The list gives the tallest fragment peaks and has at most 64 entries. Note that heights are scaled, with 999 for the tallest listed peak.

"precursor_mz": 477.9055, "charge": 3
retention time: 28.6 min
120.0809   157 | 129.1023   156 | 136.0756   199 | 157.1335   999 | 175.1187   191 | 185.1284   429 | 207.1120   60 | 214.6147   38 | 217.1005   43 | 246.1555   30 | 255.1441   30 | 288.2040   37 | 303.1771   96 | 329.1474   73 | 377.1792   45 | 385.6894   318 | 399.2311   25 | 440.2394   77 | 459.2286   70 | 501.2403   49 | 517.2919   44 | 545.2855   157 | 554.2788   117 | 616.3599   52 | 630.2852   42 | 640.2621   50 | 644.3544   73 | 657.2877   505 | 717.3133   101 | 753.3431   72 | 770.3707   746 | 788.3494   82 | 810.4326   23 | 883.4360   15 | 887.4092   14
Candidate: RGSLMVASEDNPR
Chance of being right: 0.90
Formula: C57H98N20O21S
Mass error: +0.7 ppm
Intensity explained: 16%
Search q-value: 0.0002
Source protein: RIKEN cDNA 2900026A02 gene (2900026A02Rik, A0A1B0GR85)
Precursor neutral mass: 1430.695 Da
Stretches of unproven order: R1-M5, D10-P12
Annotated peaks: 175.1187 (y1+), 255.1441 (y2-NH3+), 501.2403 (y4+), 517.2919 (a5+), 545.2855 (b5+), 616.3599 (a6+), 630.2852 (y5+), 644.3544 (b6+), 717.3133 (y6+), 788.3494 (y7+)

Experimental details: Material from Mus musculus was analysed. Cleavage enzyme: trypsin. Fragment spectra were generated by HCD and measured on Q Exactive HF-X.